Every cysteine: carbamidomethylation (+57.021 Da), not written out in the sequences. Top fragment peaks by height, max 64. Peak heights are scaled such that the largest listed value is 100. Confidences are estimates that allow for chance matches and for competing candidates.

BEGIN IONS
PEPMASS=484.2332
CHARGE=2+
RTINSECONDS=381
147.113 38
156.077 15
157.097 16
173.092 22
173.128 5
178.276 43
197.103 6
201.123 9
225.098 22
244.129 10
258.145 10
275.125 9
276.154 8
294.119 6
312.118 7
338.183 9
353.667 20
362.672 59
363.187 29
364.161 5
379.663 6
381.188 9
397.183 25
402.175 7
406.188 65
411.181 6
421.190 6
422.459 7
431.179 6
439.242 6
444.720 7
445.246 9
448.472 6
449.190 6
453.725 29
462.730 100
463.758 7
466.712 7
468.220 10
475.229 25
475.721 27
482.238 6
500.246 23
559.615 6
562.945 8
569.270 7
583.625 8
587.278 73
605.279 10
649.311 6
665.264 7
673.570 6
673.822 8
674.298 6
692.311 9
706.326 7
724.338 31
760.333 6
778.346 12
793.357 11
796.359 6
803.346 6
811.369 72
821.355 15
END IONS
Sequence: VGHSSHSEK
How sure: 0.75
Precursor neutral mass: 966.452 Da
Peak labels: 147.113 -> y1 | 157.097 -> b2 | 197.103 -> internal-HS-CO | 225.098 -> internal-HS | 258.145 -> y2-H2O | 276.154 -> y2 | 363.187 -> y3 | 381.188 -> b4 | 397.183 -> y7-H2O²⁺ | 402.175 -> b8-H2O²⁺ | 406.188 -> y7²⁺ | 411.181 -> b8²⁺ | 449.190 -> internal-HSSH | 468.220 -> b5 | 475.229 -> prec-H2O²⁺ | 475.721 -> prec-NH3²⁺ | 482.238 -> y4-H2O | 500.246 -> y4 | 569.270 -> y5-H2O | 587.278 -> y5 | 605.279 -> b6 | 692.311 -> b7 | 793.357 -> y7-H2O | 803.346 -> b8-H2O | 811.369 -> y7 | 821.355 -> b8

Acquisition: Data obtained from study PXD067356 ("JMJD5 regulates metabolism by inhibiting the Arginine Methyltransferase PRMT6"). The study's record names Homo sapiens and Mus musculus. Recorded for this sample: genotype: JMJD5 catalytically dead mutant. The protein sample was treated with trypsin for digestion. Peptides were fragmented with HCD and the spectra were recorded on Orbitrap Fusion Lumos.